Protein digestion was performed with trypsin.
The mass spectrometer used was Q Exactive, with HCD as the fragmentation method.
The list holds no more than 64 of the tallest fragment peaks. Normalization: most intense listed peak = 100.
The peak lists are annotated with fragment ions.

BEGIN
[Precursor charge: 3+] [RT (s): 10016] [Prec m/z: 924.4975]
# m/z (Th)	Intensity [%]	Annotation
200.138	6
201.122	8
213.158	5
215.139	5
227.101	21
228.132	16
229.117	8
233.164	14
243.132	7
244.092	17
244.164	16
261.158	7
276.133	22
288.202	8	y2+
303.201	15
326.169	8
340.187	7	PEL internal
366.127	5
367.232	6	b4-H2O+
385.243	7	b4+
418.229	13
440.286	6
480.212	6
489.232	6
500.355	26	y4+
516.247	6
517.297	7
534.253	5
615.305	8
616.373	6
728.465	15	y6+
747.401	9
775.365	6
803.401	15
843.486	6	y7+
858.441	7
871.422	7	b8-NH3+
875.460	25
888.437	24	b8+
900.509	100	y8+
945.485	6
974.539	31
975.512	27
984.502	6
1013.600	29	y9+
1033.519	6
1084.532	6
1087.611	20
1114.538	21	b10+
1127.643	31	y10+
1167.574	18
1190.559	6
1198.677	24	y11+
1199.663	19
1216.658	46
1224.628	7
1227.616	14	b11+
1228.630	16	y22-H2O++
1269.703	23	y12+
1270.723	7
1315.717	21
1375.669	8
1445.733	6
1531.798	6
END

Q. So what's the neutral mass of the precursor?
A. From (m/z − 1.00728) × 3 we get 2770.471 Da.

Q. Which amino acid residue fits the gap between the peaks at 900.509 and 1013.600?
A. Observed difference: 113.091. Matching residue: leucine or isoleucine (L/I). Residue mass: 113.084.

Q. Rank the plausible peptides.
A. {"IALSLM(ox)DQPELFQAANLGDLDVLLR": "99%"}

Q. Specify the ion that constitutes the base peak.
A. The peak at m/z 900.509 is y8+: the last 8 residues (GDLDVLLR), charge 1+.

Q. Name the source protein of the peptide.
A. PEX5-related protein (Pex5l, Q8C437), residues 537 to 561.

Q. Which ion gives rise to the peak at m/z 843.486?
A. m/z: 843.486 | Ion: y7+ | Description: the last 7 residues (DLDVLLR), charge 1+